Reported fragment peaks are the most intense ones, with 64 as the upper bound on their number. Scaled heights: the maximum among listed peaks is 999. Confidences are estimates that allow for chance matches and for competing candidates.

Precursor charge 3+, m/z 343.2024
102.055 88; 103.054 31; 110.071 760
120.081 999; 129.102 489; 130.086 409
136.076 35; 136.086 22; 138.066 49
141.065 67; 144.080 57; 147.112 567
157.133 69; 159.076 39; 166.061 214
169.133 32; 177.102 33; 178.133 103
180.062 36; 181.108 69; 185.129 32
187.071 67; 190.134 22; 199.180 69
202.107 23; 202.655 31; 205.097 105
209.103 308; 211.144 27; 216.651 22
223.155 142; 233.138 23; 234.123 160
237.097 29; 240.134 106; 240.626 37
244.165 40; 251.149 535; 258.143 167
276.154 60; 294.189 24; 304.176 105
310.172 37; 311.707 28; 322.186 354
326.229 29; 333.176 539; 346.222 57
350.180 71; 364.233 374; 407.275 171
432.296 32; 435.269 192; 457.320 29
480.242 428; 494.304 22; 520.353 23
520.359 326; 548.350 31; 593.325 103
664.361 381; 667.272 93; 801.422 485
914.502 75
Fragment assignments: 120.081 -> F immonium | 110.071 -> H immonium | 147.112 -> y1 | 333.176 -> y3 | 251.149 -> internal LH | 129.102 -> y1-H2O | 801.422 -> y7 | 480.242 -> y4 | 130.086 -> y1-NH3 | 664.361 -> y6 | 364.233 -> b3 | 322.186 -> internal LHA | 520.359 -> a5 | 209.103 -> internal HA | 435.269 -> b4 | 407.275 -> a4 | 258.143 -> y2-H2O | 223.155 -> internal LH-CO | 205.097 -> internal FG | 593.325 -> y5 | 102.055 -> E immonium | 914.502 -> y8 | 199.180 -> a2 | 181.108 -> internal HA-CO | 157.133 -> internal AI-CO | 187.071 -> internal GE | 276.154 -> y2 | 346.222 -> b3-H2O | 159.076 -> internal GE-CO | 240.626 -> y4^2 | 177.102 -> internal FG-CO | 185.129 -> internal AI | 548.350 -> b5
Call: LLHAIFGEK (confident, 99%)
Mass error: -0.8 ppm
Intensity explained: 84%

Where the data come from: Digestion was done with trypsin. Spectra from Q Exactive. Fragments with a clear isotope pattern were recalculated as singly charged ions.